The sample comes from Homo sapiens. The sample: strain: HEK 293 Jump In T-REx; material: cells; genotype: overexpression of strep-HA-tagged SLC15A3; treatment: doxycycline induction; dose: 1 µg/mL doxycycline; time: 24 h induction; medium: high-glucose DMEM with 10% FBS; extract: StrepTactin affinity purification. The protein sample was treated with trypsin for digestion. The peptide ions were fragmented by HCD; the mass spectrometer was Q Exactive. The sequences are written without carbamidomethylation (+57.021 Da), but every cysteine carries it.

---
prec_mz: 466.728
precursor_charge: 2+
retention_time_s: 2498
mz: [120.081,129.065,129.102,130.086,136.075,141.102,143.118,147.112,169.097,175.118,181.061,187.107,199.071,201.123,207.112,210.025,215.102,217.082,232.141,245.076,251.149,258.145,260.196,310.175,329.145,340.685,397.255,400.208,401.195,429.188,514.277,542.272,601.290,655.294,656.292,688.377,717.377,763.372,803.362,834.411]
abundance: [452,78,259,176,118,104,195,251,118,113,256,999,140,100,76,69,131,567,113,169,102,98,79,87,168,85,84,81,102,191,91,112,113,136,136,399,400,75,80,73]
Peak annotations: 147.112 -> y1 +K, 260.196 -> y2 +L, 397.255 -> y3 +H, 688.377 -> y6 +GSF, 245.076 -> b2 +DE, 129.102 -> y1-H2O, 130.086 -> y1-NH3, 400.208 -> y7-H2O^2, 217.082 -> a2, 429.188 -> int. GSFH, 120.081 -> immonium F
Best hit: DEGSFHLK
Reliability: very high
Monoisotopic mass: 931.4399 Da | Matched intensity: 38% | Cleavages seen: 4 of 7 | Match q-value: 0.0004 | Taxon: Homo sapiens | Stretches of unproven order: D1-E2, G3-F5